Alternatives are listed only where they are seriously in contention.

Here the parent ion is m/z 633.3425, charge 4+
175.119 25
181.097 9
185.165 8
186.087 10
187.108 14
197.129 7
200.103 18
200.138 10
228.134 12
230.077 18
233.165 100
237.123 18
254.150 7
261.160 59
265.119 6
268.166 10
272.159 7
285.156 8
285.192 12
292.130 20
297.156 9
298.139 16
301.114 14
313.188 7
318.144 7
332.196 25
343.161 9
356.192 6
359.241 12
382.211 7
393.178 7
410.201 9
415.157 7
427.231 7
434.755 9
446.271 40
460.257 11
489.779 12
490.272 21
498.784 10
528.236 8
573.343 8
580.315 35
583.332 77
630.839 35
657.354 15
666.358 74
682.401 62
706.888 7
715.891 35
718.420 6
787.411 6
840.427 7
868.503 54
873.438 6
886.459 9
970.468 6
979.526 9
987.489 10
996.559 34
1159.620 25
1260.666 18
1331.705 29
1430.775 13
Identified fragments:
mz,ion
175.12,y1 +R
359.24,y3 +AI
446.27,y4 +S
583.33,y5 +H
682.40,y6 +V
868.50,y7 +K[Carboxymethyl]
434.76,y7(2+)
996.56,y8 +Q
498.78,y8(2+)
1159.62,y9 +Y
580.32,y9(2+)
1260.67,y10 +T
630.84,y10(2+)
1331.71,y11 +A
666.36,y11(2+)
1430.78,y12 +V
715.89,y12(2+)
261.16,b2 +FL
332.20,b3 +A
460.26,b5 +AG
573.34,b6 +L
873.44,b9 +NAD
987.49,b10 +N
489.78,y8-18(2+)
490.27,y8-17(2+)
657.35,y11-18(2+)
706.89,y12-18(2+)
970.47,b10-17
233.17,a2
186.09,NA internal
200.10,AAG internal
200.14,LN-28 internal
228.13,LN internal
230.08,DN internal
237.12,TY-28 internal
254.15,VAT-18 internal
265.12,TY internal
272.16,VAT internal
285.16,GLN internal
292.13,YQ internal
301.11,NAD internal
313.19,LAAG internal
343.16,DNL internal
356.19,AGLN internal
393.18,TYQ internal
415.16,NADN internal
First choice: FLAAGLNADNLVATYQK[Carboxymethyl]VHSAIR
Certainty: 75%
Alternative assignments: none
Measured neutral mass: 2529.341 Da

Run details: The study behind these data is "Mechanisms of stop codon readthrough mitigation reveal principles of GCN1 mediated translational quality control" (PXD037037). Species listed for the study: Caenorhabditis elegans and Homo sapiens. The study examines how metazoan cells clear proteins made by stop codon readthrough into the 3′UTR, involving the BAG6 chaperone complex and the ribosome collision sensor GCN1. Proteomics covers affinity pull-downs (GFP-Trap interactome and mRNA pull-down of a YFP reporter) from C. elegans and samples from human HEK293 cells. The proteins had been digested by trypsin. Fragment spectra were generated by HCD and measured on Q Exactive HF.